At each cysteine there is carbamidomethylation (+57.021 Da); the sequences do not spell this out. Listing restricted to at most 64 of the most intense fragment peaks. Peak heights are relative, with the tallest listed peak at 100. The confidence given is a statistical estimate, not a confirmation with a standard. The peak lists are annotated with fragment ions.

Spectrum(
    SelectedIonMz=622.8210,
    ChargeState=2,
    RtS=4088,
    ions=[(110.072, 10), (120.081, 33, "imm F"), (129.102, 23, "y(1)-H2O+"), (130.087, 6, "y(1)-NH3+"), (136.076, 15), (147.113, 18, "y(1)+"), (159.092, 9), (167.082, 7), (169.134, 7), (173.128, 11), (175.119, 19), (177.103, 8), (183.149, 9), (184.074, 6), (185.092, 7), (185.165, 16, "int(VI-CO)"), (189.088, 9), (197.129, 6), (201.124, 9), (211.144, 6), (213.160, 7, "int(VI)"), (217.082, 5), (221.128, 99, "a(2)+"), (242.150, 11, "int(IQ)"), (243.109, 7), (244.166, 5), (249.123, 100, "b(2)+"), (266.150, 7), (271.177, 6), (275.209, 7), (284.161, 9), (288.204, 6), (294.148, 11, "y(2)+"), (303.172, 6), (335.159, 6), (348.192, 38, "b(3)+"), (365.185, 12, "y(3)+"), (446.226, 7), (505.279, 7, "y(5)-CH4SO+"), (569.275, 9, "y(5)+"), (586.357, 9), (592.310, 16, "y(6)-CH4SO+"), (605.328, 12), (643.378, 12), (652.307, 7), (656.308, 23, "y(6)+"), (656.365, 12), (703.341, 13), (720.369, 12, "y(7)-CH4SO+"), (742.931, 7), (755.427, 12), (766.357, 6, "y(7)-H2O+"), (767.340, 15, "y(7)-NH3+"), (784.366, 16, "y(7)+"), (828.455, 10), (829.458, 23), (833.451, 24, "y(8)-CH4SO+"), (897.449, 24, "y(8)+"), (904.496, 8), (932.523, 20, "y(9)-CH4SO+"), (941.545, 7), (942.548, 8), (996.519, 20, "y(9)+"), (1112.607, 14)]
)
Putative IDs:
* TFVIQSGFAM(+15.99)K	0.99
PTMs: oxidation on M10
Taxon: Phaffia rhodozyma
Residues the ladder does not order: T1-F2, G7-F8

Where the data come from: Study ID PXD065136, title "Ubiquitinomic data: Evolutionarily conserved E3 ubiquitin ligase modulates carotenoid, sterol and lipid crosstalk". Sample species: Phaffia rhodozyma. The study asks how the E3 ubiquitin ligase PTR1 regulates carotenoid, sterol and lipid metabolism in the astaxanthin-producing yeast Xanthophyllomyces dendrorhous. Ubiquitinated peptides from wild-type strain CBS 6938 cells were compared with those from a PTR1-disrupted mutant. Conditions of this sample: strain: CBS 6938; genotype: wild type; material: cells; time: 12 h culture; extract: K-ε-GG ubiquitin remnant peptide enrichment. Cleaved with trypsin. Instrument and fragmentation method: Q Exactive HF-X, HCD.